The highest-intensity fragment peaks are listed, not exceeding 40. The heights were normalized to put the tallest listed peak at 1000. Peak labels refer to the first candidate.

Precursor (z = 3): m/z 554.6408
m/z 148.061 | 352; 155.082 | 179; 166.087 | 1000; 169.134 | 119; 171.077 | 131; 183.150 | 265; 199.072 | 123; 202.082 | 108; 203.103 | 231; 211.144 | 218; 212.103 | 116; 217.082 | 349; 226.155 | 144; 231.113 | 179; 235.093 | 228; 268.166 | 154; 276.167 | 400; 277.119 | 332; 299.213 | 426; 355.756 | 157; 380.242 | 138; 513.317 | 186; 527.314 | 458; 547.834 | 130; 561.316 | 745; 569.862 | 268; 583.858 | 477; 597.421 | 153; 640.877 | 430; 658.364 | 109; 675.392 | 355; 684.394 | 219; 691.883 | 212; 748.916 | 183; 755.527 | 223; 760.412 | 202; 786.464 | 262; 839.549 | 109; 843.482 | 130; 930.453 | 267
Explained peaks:
- 166.087: y1 +F
- 561.316: b4
- 658.364: b5 +P
- 786.464: b6 +K
- 843.482: b7 +G
- 527.314: b9++ +PL
- 583.858: b10++ +I
- 640.877: b11++ +N
- 684.394: b12++ +S
- 748.916: b13++ +E
- 277.119: y2-H2O
- 675.392: b12-H2O++
- 155.082: internal-GP
- 183.150: internal-PL-CO
- 199.072: internal-SE-H2O
- 202.082: internal-NS
- 211.144: internal-PL
- 217.082: internal-SE
- 226.155: internal-PK
- 268.166: internal-GPL
Candidate: RKFEPKGPLINSEF
Est. probability: 0.99
Molecular formula: C77H120N20O21; Matched intensity: 60%; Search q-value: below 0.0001; Precursor neutral mass: 1660.901 Da; Order not shown by the fragments: R1-E4, P8-L9

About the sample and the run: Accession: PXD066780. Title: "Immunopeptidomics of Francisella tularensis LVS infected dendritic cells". These are peptides measured without any protease digest. What were the spectra measured on? Q Exactive.